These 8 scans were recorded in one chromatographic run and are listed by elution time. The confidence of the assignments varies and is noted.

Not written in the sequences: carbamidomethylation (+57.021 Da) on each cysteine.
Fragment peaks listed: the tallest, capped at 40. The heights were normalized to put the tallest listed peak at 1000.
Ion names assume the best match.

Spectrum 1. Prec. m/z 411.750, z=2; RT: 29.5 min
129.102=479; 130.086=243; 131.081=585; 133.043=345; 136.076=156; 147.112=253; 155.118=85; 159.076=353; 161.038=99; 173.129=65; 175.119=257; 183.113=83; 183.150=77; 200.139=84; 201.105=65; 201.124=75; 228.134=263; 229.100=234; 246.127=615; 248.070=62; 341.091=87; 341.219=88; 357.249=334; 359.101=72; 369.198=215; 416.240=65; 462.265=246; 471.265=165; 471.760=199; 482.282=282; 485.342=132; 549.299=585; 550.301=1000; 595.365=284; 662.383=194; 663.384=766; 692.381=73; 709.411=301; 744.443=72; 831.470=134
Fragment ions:
175.12	y1 +R
369.20	y3 +GH
482.28	y4 +I
595.37	y5 +L
709.41	y6 +N
228.13	b2 +IN
341.22	b3 +L
692.38	y6-NH3
200.14	a2
Peptide candidates:
  INLIGHR | 85%
Elemental formula: C36H63N13O9; Theoretical neutral mass: 821.4872 Da; Bond coverage: 5 of 6; Protein match: Ankyrin repeat and sterile alpha motif domain-containing protein 1B (ANKS1B, Q7Z6G8)

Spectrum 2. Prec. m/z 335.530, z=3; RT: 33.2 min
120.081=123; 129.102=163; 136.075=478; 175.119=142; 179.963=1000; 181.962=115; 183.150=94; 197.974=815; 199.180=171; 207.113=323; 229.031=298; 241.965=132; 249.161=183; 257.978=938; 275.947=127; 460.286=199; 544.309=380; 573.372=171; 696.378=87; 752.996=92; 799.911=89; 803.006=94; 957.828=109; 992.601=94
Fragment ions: no ion series assigned
Peptide candidates: not identified

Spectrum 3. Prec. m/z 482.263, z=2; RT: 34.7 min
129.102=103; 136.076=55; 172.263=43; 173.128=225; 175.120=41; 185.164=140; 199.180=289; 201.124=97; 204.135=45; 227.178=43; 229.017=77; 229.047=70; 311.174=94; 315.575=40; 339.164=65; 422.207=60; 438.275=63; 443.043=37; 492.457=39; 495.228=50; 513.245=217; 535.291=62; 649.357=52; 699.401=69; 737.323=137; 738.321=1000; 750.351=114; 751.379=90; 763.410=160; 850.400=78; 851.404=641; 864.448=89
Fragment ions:
422.21	y3 +M[Oxidation]QK
535.29	y4 +I
763.41	y6 +DI
864.45	y7 +T
201.12	b2 +VT
129.10	y1-H2O
699.40	y6-CH4SO
173.13	a2
Peptide candidates:
  VTDIIM[Oxidation]QK | 75%

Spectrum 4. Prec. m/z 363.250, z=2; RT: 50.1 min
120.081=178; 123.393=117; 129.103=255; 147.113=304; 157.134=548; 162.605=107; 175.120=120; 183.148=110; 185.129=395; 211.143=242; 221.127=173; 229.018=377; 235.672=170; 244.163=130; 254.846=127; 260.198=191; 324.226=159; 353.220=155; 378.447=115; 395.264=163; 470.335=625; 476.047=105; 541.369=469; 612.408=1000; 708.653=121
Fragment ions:
147.11	y1 +K
260.20	y2 +L
470.34	y4 +PL
235.67	y4^2
541.37	y5 +A
612.41	y6 +A
185.13	b2 +LA
353.22	b4 +AP
129.10	y1-H2O
157.13	a2
183.15	int PL-CO
211.14	int PL
395.26	int APLL
Peptide candidates:
  LAAPLLK | 90%
Elemental formula: C35H64N8O8; Theoretical neutral mass: 724.4847 Da; Bond coverage: 6 of 6; Protein match: Delta-1-pyrroline-5-carboxylate synthase (ALDH18A1, P54886)

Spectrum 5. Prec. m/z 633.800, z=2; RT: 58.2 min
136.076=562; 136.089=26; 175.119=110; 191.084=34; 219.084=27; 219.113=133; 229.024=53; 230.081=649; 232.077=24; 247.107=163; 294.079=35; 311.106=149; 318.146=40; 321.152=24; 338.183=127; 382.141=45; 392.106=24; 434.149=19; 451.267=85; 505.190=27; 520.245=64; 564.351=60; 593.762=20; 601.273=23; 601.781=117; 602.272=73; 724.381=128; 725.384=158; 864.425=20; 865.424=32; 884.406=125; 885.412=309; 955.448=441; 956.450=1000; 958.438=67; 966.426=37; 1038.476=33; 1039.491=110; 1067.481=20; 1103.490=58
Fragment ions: no ion series assigned
Peptide candidates: unknown
Several fragments fit a peptide of similar m/z: YM[Oxidation]ACCLLYR (2+), giving y1 175.12, b2 311.11, y2 338.18, b3 382.14, y3 451.27, y4 564.35, y5 724.38, y6 884.41, y7 955.45

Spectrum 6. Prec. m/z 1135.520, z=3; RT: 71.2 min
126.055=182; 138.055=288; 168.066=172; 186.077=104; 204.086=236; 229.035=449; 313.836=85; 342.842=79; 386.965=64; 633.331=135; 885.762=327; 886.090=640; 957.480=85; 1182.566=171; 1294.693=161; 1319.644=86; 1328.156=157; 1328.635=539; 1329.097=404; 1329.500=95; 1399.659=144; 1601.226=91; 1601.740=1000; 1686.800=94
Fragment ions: no ion series assigned
Peptide candidates: no peptide assigned

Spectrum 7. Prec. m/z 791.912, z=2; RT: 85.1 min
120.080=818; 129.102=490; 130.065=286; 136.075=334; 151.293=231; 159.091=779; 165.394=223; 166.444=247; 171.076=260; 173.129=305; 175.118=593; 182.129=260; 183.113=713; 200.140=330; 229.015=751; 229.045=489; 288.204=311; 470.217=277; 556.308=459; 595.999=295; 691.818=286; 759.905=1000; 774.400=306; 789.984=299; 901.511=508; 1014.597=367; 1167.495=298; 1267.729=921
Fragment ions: no ion series assigned
Peptide candidates: no peptide assigned

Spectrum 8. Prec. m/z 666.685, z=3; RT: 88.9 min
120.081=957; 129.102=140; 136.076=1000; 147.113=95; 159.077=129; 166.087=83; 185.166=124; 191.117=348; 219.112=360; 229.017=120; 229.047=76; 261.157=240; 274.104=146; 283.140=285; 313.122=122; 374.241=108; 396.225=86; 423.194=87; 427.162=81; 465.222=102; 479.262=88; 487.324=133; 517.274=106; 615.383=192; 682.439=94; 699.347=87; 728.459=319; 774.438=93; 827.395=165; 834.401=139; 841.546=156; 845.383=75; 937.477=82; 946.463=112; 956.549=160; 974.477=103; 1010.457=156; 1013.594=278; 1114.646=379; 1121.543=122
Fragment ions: no ion series assigned
Peptide candidates: unknown
Several fragments fit a peptide of similar m/z: FATGDIIQIINK (2+), giving y1 147.11, b2 219.11, y2 261.16, y3 374.24, y4 487.32, y5 615.38, y7 841.55, y9 1013.59, y10 1114.65

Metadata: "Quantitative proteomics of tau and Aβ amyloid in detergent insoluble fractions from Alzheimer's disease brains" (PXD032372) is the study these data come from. Material from Homo sapiens was analysed. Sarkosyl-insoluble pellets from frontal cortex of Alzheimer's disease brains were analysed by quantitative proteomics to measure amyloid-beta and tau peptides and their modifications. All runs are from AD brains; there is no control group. Sample details: material: frontal cortex; clinical group: Alzheimer's disease. Digestion enzyme: trypsin. Setup: Orbitrap Eclipse, HCD.